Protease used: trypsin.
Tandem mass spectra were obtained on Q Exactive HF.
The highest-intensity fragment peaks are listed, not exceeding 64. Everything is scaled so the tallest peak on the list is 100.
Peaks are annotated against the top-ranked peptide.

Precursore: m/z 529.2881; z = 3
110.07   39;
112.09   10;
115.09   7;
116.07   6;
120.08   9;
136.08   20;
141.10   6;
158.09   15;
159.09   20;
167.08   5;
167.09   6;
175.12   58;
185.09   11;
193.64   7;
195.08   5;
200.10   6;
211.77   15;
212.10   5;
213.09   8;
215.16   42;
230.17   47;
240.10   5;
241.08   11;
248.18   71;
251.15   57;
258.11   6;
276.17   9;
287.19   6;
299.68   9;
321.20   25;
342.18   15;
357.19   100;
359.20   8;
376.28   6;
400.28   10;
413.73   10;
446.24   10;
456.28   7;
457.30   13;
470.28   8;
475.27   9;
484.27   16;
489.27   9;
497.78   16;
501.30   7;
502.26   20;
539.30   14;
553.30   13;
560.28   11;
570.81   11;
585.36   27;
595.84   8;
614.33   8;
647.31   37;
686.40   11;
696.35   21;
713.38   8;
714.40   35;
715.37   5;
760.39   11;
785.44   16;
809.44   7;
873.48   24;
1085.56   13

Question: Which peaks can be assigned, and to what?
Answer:
mz,ion
175.12,y1 +R
359.20,y3 +PS
446.24,y4 +S
560.28,y5 +N
647.31,y6 +S
760.39,y7 +L
873.48,y8 +L
1085.56,y10 +PD
193.64,b1^2+ +(+229.16)-R
501.30,b2 +D
251.15,b2^2+
299.68,b3^2+ +P
713.38,b4 +D
357.19,b4^2+
413.73,b5^2+ +L
470.28,b6^2+ +L
570.81,b8^2+ +SN
614.33,b9^2+ +S
158.09,y1-17
342.18,y3-17
484.27,b2-17
696.35,b4-17
809.44,b5-17
167.08,internal-SP-18
185.09,internal-SP
213.09,internal-DP
112.09,immonium R-17
230.17,tag ion

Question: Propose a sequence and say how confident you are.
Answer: {"(+229.16)-RDPDLLSNSPSR": "99%"}

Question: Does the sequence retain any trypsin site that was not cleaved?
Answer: 1 missed: after R1.

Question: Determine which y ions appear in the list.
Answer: y1, y3, y4, y5, y6, y7, y8 and y10.